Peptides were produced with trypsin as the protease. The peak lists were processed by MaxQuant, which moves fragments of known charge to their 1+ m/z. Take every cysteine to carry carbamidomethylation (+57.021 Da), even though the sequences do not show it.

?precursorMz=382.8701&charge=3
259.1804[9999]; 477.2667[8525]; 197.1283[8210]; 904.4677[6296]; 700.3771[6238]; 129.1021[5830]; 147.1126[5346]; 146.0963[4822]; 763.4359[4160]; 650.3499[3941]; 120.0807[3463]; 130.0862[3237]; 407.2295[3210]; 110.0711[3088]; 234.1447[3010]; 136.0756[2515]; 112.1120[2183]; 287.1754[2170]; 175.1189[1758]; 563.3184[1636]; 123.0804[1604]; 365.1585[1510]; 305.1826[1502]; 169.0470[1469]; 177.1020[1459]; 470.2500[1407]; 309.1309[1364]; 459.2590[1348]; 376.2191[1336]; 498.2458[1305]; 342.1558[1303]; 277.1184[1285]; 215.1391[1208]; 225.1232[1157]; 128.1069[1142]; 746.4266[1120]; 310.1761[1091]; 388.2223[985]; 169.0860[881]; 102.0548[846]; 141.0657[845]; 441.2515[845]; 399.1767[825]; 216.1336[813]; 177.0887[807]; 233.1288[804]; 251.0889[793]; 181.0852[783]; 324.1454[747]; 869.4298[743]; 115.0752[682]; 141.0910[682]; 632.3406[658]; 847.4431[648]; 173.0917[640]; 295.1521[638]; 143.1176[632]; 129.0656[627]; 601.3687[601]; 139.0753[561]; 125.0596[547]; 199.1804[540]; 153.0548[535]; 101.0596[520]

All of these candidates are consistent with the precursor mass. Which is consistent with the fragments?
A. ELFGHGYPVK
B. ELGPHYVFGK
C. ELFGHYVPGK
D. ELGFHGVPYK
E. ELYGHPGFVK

ELGFHGVPYK, option D.

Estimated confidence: almost certain, 99%
What each peak is:
a(1) 102.0548
imm(H) 110.0711
imm(F) 120.0807
y(1)-18 129.1021
y(1)-17 130.0862
imm(Y) 136.0756
y(1) 147.1126
a(2) 215.1391
b(2)-18 225.1232
y(2) 310.1761
int. GFH 342.1558
int. GFHG 399.1767
y(3) 407.2295
y(5) 563.3184
y(6) 700.3771
y(7) 847.4431
y(8) 904.4677